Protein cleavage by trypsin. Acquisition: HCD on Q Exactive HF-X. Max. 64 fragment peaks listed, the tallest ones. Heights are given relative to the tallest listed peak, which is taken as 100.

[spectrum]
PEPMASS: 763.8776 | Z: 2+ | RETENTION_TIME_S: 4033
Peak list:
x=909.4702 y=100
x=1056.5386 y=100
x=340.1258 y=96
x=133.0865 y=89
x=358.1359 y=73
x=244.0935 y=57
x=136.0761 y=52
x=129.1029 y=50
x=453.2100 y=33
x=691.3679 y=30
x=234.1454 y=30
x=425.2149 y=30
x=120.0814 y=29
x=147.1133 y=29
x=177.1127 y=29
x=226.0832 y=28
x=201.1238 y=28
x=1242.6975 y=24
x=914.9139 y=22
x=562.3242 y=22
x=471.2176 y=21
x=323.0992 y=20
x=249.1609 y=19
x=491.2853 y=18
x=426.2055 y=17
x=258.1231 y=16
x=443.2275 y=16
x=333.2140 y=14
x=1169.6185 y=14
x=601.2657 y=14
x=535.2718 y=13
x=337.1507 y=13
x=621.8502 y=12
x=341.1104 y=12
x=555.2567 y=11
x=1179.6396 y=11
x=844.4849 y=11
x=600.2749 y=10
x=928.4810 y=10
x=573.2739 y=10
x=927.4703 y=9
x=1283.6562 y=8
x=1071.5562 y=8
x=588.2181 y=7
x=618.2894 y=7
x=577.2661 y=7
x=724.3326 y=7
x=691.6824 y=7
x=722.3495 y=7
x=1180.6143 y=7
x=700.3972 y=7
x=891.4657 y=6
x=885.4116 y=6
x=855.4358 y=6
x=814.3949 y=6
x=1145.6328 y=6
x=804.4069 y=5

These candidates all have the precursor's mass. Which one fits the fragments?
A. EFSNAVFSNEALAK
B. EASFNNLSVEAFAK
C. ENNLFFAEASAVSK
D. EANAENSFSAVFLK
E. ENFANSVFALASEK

Choice C, ENNLFFAEASAVSK. b and y ions matched to peaks: 1 for A, 1 for B, 14 for C, 1 for D and 3 for E.

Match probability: 99%
Matched peaks: 120.0814 [imm(F)] | 129.1029 [y1-18] | 147.1133 [y1] | 226.0832 [b2-18] | 234.1454 [y2] | 244.0935 [b2] | 333.2140 [y3] | 340.1258 [b3-18] | 341.1104 [b3-17] | 358.1359 [b3] | 443.2275 [a4] | 453.2100 [b4-18] | 471.2176 [b4] | 491.2853 [y5] | 562.3242 [y6] | 600.2749 [b5-18] | 601.2657 [b5-17] | 618.2894 [b5] | 691.3679 [y7] | 891.4657 [y9-18] | 909.4702 [y9] | 1056.5386 [y10] | 1169.6185 [y11] | 1283.6562 [y12]